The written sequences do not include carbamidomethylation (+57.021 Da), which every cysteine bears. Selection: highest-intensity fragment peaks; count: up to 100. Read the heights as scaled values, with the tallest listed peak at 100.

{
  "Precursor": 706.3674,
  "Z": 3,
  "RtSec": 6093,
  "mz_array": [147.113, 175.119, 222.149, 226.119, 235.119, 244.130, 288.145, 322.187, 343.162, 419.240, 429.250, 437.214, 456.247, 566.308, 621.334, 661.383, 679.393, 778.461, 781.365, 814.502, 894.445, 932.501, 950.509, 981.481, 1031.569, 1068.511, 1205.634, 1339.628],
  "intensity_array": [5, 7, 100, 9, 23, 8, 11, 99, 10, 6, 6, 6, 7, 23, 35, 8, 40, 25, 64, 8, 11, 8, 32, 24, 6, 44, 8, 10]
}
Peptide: HPALFIVDGVSSICALDFR 99%
Modifications: only the fixed ones
Elemental formula: C96H149N25O27S
Explained intensity: 80%
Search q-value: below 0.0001
Source protein: alanine--glyoxylate transaminase (KK1_023265, A0A151T1I8)
Measured neutral mass: 2116.080 Da
Order not shown by the fragments: H1-P2, A3-L4, D8-G9, A15-L16
Ion assignments:
y1+	175.12
internal GVS-H2O	226.12
b2+	235.12
internal GVS	244.13
b3-H2O+	288.15
y2+	322.19
b4+	419.24
internal PALF	429.25
y3+	437.21
b5+	566.31
y5+	621.33
b6-H2O+	661.38
b6+	679.39
b7+	778.46
y6+	781.37
y7+	894.45
b9-H2O+	932.50
b9+	950.51
y8+	981.48
b10-H2O+	1031.57
y9+	1068.51
b12-H2O+	1205.63
y12+	1339.63

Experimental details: Derived from Cajanus cajan. Experimental condition: material: leaf. The proteins were cleaved with trypsin. MS/MS acquired on Q Exactive HF.